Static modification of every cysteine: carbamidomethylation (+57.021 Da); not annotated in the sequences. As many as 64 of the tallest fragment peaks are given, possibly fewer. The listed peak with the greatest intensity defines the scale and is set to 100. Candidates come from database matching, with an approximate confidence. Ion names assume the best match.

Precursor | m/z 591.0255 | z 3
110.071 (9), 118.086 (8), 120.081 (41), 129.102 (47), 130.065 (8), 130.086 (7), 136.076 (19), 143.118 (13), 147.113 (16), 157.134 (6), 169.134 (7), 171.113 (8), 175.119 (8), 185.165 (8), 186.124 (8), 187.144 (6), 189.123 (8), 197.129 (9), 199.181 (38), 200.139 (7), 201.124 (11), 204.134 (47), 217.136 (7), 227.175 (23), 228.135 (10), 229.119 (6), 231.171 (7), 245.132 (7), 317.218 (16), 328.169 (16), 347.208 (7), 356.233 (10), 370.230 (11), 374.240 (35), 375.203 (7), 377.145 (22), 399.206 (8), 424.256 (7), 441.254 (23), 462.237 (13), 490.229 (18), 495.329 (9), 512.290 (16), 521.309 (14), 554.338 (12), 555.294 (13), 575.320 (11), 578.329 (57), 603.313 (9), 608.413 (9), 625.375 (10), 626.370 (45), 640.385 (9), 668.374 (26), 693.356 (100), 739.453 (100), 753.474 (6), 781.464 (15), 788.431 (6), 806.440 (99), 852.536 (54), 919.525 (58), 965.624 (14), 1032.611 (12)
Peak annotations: y7 = 693.356, b7 = 739.453, y8 = 806.440, y9 = 919.525, y6 = 578.329, b8 = 852.536, y2 = 204.134, y1-H2O = 129.102, b6 = 626.370, immonium F = 120.081, internal-LI-CO = 199.181, y4 = 374.240, internal-PVML = 441.254, internal-LI = 227.175, internal-DGFG = 377.145, y1 = 147.113, y3 = 317.218, internal-PVM = 328.169, b9 = 965.624, y5 = 521.309, internal-GI-CO = 143.118, y10 = 1032.611, internal-PVMLI = 554.338, b7(2+) = 370.230, internal-LD-CO = 201.124, internal-GIG = 228.135, internal-PV = 197.129, b5 = 495.329, y2-H2O = 186.124, internal-GI = 171.113, internal-APVM = 399.206, internal-KA = 200.139, y1-NH3 = 130.086, internal-ML-CO = 217.136, internal-ML = 245.132, internal-PV-CO = 169.134, internal-GFGI = 375.203, y8-H2O = 788.431, internal-LD = 229.119
Peptide: VKAPVMLIILDGFGIGK, 0.99
Mods: none; Chemical formula: C84H143N19O20S; Theoretical neutral mass: 1770.0477 Da; Error: +3.9 ppm; Bonds covered: 12 of 16; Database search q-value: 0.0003; Precursor neutral mass: 1770.055 Da; Order not shown by the fragments: V1-V5

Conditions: Proteolysis: trypsin. Setup: Orbitrap Exploris 480, HCD.